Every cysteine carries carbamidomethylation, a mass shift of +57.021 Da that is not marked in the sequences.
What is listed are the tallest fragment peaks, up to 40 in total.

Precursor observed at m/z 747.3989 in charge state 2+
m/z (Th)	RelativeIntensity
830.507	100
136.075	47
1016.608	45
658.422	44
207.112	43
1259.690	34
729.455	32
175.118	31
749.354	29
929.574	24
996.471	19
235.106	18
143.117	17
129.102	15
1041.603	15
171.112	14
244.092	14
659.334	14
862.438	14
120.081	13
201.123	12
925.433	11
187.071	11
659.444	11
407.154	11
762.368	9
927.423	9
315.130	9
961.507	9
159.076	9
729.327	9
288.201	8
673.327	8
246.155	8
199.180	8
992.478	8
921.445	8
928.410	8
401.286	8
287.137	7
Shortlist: {"AYGGESVTAGSILIR": "high, 99%"}
Elemental formula: C65H108N18O22; Mass error: -3.6 ppm; Intensity explained: 64%; Backbone bonds with an ion: 9 of 14; Observed mass: 1492.783 Da; Residues whose order the peaks leave open: A1-Y2, G3-E5, G10-I12
Explained peaks:
m/z 175.118: y1
m/z 288.201: y2
m/z 401.286: y3
m/z 658.422: y6
m/z 729.455: y7
m/z 830.507: y8
m/z 929.574: y9
m/z 1016.608: y10
m/z 1259.690: y13
m/z 235.106: b2
m/z 207.112: a2
m/z 159.076: int(GE-CO)
m/z 187.071: int(GE)
m/z 201.123: int(VT)
m/z 244.092: int(GGE)
m/z 407.154: int(YGGE)
m/z 136.075: imm. Y

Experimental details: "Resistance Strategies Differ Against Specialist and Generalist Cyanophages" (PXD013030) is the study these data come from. Sample conditions: organism: Synechococcus; treatment: cyanophage infection. The protease used was trypsin. Instrument used: Q Exactive. Fragmentation used: HCD.